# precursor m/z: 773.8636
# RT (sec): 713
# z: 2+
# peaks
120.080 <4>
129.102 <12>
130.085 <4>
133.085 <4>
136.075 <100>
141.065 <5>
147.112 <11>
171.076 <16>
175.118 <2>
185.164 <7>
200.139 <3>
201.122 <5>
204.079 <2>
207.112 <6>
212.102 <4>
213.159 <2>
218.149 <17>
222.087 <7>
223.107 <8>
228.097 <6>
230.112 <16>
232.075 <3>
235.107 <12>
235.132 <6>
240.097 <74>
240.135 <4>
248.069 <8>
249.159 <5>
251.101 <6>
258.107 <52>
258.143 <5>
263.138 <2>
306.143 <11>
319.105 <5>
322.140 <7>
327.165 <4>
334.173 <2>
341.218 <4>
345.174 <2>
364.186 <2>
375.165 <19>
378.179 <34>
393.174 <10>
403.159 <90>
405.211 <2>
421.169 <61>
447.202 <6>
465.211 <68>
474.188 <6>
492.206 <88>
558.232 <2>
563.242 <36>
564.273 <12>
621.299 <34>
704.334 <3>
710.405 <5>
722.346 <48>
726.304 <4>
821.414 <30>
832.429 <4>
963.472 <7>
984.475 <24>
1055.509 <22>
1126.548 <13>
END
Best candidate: [Formyl]-AASYAAYVTGVSC[Carbamidomethyl]AK 90%
Modifications: formylation on the N-terminus and carbamidomethylation on C13
Backbone bonds with an ion: 13 of 14
Measured neutral mass: 1545.713 Da
Order not fixed by the main ion series: A1-A2
Assigned peaks:
147.112,y1
218.149,y2
378.179,y3
465.211,y4
564.273,y5
621.299,y6
722.346,y7
821.414,y8
984.475,y9
1055.509,y10
1126.548,y11
171.076,b2
258.107,b3
421.169,b4
492.206,b5
563.242,b6
726.304,b7
129.102,y1-H2O
130.085,y1-NH3
200.139,y2-H2O
201.122,y2-NH3
447.202,y4-H2O
704.334,y7-H2O
240.097,b3-H2O
403.159,b4-H2O
230.112,a3
393.174,a4
204.079,C[Carbamidomethyl]A-CO internal
207.112,YA-CO internal
223.107,SY-CO internal
232.075,C[Carbamidomethyl]A internal
235.107,YA internal
240.135,VTG-H2O internal
248.069,SC[Carbamidomethyl] internal
251.101,SY internal
258.143,VTG internal
263.138,YV internal
306.143,YAA internal
319.105,SC[Carbamidomethyl]A internal
322.140,ASY internal
334.173,AYV internal
345.174,TGVS internal
364.186,YVT internal
405.211,AAYV internal
136.075,immonium Y

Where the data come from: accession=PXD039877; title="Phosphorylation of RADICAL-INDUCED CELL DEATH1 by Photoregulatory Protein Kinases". Species of origin: Arabidopsis thaliana. Experimental condition: material: recombinant GST-RCD1 protein; treatment: in vitro kinase assay with GST-PPK3; extract: TiO2 phosphopeptide enrichment. Proteolytic enzyme: trypsin. Acquisition: HCD on Q Exactive HF.